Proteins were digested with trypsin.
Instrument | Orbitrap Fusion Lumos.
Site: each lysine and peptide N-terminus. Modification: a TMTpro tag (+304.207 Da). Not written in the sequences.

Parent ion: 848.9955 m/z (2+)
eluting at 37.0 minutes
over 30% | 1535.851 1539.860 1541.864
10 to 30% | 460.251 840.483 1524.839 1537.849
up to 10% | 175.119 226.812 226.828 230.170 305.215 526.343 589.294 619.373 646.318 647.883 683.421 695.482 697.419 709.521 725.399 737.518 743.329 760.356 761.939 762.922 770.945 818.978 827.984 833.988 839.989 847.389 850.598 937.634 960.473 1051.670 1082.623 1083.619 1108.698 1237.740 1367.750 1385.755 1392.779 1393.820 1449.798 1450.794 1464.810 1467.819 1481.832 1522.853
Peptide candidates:
1. KISNGEGVER - 0.99
Modifications: only the fixed ones
Mass error: -0.0 ppm
Intensity explained: 33%
Bonds covered: 9 of 9
Measured neutral mass: 1695.976 Da
Assignments:
175.119 → y_1+ +R
460.251 → y_4+ +GVE
589.294 → y_5+ +E
646.318 → y_6+ +G
760.356 → y_7+ +N
847.389 → y_8+ +S
960.473 → y_9+ +I
737.518 → b_1+ +K
850.598 → b_2+ +I
937.634 → b_3+ +S
1051.670 → b_4+ +N
1108.698 → b_5+ +G
1237.740 → b_6+ +E
619.373 → b_6++
647.883 → b_7++ +G
1393.820 → b_8+ +V
697.419 → b_8++
1522.853 → b_9+ +E
761.939 → b_9++
743.329 → y_7-NH3+
709.521 → a_1+
839.989 → parent-H2O++
840.483 → parent-NH3++
305.215 → intact tag